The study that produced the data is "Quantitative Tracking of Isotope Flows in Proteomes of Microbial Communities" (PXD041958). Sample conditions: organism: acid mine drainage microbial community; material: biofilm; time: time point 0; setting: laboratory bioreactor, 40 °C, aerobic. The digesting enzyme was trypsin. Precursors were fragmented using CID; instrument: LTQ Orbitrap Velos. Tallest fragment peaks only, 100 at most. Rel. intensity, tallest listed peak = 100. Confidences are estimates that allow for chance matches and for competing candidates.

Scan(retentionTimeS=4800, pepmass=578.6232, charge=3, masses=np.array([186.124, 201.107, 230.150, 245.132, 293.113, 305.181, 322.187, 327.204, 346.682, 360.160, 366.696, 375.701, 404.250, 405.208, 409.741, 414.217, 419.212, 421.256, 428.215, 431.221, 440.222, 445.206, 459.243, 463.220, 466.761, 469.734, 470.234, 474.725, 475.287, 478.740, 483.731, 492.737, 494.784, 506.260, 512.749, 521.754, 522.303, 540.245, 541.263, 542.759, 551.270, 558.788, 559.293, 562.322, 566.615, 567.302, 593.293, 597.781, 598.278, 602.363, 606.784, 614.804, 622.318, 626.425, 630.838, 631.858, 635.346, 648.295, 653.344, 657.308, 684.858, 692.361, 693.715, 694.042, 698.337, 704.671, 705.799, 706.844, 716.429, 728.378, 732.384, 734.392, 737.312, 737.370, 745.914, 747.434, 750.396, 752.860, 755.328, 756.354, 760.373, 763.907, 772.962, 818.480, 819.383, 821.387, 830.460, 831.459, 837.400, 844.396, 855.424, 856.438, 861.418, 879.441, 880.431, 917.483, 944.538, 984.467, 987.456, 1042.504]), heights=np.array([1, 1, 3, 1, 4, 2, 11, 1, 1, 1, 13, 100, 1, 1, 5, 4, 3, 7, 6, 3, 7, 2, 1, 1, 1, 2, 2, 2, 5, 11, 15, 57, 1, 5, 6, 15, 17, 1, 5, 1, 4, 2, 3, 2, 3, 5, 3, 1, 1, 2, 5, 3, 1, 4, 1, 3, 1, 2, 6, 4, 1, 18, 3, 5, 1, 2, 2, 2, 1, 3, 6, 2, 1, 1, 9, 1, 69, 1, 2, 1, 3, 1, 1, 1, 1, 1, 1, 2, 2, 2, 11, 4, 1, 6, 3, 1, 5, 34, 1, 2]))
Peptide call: TKEFSVYQ(+0.98)PMTVFR (confidence 0.99)
Formula: C80H120N18O23S; Explained intensity: 75%; Cleavages seen: 10 of 13; Neutral mass: 1732.848 Da; Order taken from the database: T1-K2, E3-F4, F13-R14
Ions assigned:
b(2) 230.15
internal-YQ(+0.98) 293.11
y(2) 322.19
b(6) 2+ 346.68
y(6)-H2O 2+ 366.70
y(6) 2+ 375.70
b(7)-H2O 2+ 419.21
y(3) 421.26
b(7) 2+ 428.22
y(7)-H2O 2+ 431.22
y(7) 2+ 440.22
internal-EFSV 463.22
b(8)-H2O 2+ 483.73
b(8) 2+ 492.74
b(4) 506.26
y(8)-H2O 2+ 512.75
y(8) 2+ 521.75
y(4) 522.30
b(9) 2+ 541.26
b(5) 593.29
b(10)-H2O 2+ 597.78
b(10)-H2O 2+ isotope 598.28
b(10) 2+ 606.78
y(10) 2+ 614.80
y(5) 653.34
b(11) 2+ 657.31
b(6) 692.36
b(12) 2+ 706.84
y(6)-H2O 732.38
y(6) 750.40
y(12) 2+ 752.86
b(7) 855.42
y(7) 879.44
b(8) 984.47
y(8) 1042.50